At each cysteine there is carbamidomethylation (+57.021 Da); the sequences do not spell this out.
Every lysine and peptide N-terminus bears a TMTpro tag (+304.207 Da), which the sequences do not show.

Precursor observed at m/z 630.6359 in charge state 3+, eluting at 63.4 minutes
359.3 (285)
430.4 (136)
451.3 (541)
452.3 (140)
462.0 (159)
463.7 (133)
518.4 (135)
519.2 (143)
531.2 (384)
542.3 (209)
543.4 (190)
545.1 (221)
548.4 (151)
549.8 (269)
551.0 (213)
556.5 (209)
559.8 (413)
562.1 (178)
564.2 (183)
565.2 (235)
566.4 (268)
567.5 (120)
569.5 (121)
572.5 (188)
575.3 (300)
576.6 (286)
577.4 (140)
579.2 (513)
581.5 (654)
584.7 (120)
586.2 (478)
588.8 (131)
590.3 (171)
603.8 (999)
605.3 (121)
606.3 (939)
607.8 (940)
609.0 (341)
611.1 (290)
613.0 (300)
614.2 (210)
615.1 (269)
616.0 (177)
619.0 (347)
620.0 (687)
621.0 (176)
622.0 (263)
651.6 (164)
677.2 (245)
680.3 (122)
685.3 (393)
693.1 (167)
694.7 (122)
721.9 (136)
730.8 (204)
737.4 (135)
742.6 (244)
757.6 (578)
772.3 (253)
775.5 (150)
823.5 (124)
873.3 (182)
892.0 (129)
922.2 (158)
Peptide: GGS[Phospho]ADPVDYLTASPR (confidence 90%)
Modified residues: phosphorylation on S3
Formula: C72[13C]7H126N19[15N]2O30P
Precursor mass error: -1.8 ppm
Share of listed intensity explained: 18%
Cleavages seen: 7 of 14
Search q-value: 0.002
Protein match: Partitioning defective 3 homolog B (Pard3b, Q9CSB4)
Explained peaks: 359.3 [y3], 430.4 [y4], 462.0 [y8²⁺], 531.2 [y5], 542.3 [b8²⁺], 559.8 [y10²⁺], 586.2 [b3], 680.3 [b10²⁺], 730.8 [b11²⁺], 757.6 [b12-H2O²⁺], 772.3 [b5]

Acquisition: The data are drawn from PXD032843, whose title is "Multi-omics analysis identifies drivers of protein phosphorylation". Derived from Mus musculus. Recorded for this sample: strain: Collaborative Cross strains (mixed in multiplex); material: kidney; treatment: fasted 6 hours; extract: Fe-NTA phosphopeptide enrichment; multiplexed samples: male and female mice of 58 Collaborative Cross strains plus pooled reference. The sample was digested using trypsin. Fragmentation technique: CID. Fragment masses are of low resolution, good to about 0.5 m/z.